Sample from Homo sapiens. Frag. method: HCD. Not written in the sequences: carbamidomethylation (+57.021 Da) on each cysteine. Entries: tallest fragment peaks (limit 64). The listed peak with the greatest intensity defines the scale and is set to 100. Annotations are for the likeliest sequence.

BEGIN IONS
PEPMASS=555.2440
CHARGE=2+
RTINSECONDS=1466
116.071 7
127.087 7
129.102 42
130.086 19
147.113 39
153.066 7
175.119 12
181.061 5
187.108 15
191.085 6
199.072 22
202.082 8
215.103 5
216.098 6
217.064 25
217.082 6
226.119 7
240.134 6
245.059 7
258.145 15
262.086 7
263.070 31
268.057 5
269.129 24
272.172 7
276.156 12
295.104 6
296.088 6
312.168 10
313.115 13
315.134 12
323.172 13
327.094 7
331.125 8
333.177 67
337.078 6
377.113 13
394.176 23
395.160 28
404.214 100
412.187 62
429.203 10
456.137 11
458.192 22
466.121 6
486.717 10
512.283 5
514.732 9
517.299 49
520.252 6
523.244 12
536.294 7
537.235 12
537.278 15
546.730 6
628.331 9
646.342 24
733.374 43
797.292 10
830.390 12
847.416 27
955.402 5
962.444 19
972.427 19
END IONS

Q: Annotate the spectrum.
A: 147.113 y1, 276.156 y2, 333.177 y3, 404.214 y4, 517.299 y5, 646.342 y6, 733.374 y7, 847.416 y8, 962.444 y9, 263.070 b2, 377.113 b3, 129.102 y1-H2O, 130.086 y1-NH3, 258.145 y2-H2O, 628.331 y6-H2O, 830.390 y8-NH3, 199.072 b2-CH4SO, 245.059 b2-H2O, 313.115 b3-CH4SO, 523.244 prec-CH4SO++, 546.730 prec-NH3++, 202.082 int. NS, 217.082 int. SE, 331.125 int. NSE

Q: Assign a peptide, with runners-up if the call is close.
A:
1. M(+15.99)DNSEIAGEK (prob. 0.99)

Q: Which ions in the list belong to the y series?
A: y1, y2, y3, y4, y5, y6, y7, y8 and y9.

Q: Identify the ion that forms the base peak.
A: The peak at m/z 404.214 belongs to y4, i.e. the last 4 residues (AGEK), charge 1+.

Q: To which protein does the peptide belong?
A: MICOS complex subunit MIC60 (IMMT, Q16891), residues 260 to 269.

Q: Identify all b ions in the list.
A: b2 and b3.